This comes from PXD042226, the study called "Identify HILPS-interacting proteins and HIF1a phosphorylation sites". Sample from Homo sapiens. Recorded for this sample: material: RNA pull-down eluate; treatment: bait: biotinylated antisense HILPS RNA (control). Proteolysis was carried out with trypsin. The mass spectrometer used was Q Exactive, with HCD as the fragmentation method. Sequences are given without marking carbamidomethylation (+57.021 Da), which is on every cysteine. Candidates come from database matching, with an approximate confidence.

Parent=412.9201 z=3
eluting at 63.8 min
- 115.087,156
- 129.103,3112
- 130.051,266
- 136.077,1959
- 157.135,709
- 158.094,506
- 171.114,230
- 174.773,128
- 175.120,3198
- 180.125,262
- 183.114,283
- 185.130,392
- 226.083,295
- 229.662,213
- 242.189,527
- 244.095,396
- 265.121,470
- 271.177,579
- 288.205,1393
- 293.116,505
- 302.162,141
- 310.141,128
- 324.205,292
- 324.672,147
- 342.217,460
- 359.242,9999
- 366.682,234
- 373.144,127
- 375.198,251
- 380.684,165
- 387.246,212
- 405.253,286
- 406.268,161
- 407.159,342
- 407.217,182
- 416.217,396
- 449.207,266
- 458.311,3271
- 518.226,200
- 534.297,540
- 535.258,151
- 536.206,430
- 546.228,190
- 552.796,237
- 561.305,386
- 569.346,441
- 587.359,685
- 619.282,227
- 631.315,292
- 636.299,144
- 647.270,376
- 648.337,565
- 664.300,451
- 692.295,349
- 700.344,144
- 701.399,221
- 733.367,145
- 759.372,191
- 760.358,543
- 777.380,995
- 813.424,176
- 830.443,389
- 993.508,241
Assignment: AVEKHTLVALR
Certainty: 99%
Other possibilities: none
Formula: C55H97N17O15
Calculated monoisotopic mass: 1235.7350 Da
Bond coverage: 6 of 10
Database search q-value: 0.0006
Species: Homo sapiens
Measured neutral mass: 1235.738 Da
Peptide ends: one end was not made by the enzyme
Order not shown by the fragments: A1-V2, E3-K4, H5-L7
Peak labels:
y1 +R 175.120
y2 +L 288.205
y3 +A 359.242
y3^2 180.125
y4 +V 458.311
y4^2 229.662
y7^2 +HTL 405.253
b2 +AV 171.114
y1-NH3 158.094
y2-NH3 271.177
y3-NH3 342.217
internal AL-CO 157.135
internal AL 185.130